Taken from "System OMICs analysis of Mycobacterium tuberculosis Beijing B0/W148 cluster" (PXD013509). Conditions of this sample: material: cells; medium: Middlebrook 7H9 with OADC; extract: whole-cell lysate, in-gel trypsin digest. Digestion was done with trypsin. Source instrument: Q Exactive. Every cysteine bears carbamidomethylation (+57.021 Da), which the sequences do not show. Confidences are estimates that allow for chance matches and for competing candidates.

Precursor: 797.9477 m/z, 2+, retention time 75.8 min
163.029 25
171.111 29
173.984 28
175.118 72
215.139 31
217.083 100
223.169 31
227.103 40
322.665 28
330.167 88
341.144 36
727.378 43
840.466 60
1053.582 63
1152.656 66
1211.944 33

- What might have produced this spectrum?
  1) SELIVNVINGPNLGR - secure

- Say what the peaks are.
  b2 217.083; b3 330.167; y1 175.118; y11 1152.656; y10 1053.582; y8 840.466; y7 727.378

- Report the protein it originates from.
  3-dehydroquinate dehydratase (aroQ, P9WPX7), residues 2 to 16.

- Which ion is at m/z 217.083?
  The peak at m/z 217.083 is assigned to b2, which represents the first 2 residues (SE), charge 1+.

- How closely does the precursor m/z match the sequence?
  m/z (calc) = 797.9492; error = -1.9 ppm.

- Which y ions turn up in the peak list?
  y1, y7, y8, y10 and y11.